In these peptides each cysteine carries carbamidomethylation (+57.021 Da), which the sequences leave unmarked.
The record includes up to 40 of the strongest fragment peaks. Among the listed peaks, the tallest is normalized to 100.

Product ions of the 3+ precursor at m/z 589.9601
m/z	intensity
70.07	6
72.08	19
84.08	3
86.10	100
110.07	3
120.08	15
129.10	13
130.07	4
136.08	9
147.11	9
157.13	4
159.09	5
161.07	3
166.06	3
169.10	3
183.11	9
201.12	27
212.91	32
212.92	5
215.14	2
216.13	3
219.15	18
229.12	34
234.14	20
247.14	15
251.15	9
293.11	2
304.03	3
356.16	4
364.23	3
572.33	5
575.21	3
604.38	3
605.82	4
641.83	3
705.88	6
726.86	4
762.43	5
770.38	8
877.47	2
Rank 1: LDSGNFAWGSESITRK
Confidence: 0.90
Molecular formula: C77H118N22O26; Cleavages seen: 5 of 15; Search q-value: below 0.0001; Protein match: 40S ribosomal protein S8 (CNAG_03198, J9VXL7); Observed mass: 1766.858 Da
Ions assigned: 84.08 -> imm. K-NH3 | 86.10 -> imm. L/I | 120.08 -> imm. F | 129.10 -> y1-H2O | 147.11 -> y1 | 159.09 -> imm. W | 201.12 -> a2 | 215.14 -> IT internal | 229.12 -> b2 | 604.38 -> y5 | 726.86 -> y13(2+) | 770.38 -> y14(2+) | 877.47 -> y8

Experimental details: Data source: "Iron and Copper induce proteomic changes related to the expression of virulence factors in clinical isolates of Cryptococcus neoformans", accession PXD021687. The sample under study is from Cryptococcus neoformans VNI. Experimental condition: strain: clinical isolate 2807 (VNI); material: cytoplasmic protein extract of yeast cells; medium: minimal medium. Proteins were cut into peptides with trypsin. Acquired on Q Exactive HF.